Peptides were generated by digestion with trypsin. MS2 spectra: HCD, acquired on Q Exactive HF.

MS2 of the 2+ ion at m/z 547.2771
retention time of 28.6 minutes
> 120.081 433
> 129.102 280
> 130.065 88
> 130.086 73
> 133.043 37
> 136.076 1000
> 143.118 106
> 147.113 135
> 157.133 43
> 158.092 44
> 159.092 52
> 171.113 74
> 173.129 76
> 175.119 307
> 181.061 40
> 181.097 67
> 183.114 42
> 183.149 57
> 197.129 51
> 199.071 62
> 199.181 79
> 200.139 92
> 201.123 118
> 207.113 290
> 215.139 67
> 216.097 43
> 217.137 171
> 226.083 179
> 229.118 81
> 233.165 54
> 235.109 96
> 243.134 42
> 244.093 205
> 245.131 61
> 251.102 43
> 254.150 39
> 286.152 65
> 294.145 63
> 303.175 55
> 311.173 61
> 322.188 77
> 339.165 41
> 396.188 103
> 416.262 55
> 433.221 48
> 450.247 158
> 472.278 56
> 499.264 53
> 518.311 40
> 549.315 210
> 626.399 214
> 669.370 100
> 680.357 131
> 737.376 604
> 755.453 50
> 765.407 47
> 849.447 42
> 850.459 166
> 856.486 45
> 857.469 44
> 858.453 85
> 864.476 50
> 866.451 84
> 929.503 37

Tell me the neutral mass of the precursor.
Using (m/z − 1.00728) × 2, the mass is 1092.540 Da.

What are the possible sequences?
ENIGMVFQR
Est. probability: 0.99

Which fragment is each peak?
737.38 y6 | 120.08 Imm-F | 175.12 y1 | 549.32 y4 | 244.09 b2 | 226.08 b2-H2O | 850.46 y7 | 450.25 y3 | 680.36 y5 | 396.19 b4-H2O | 286.15 y2-NH3 | 303.18 y2 | 433.22 y3-NH3 | 158.09 y1-NH3 | 216.10 a2 | 339.17 b3-H2O

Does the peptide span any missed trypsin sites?
None.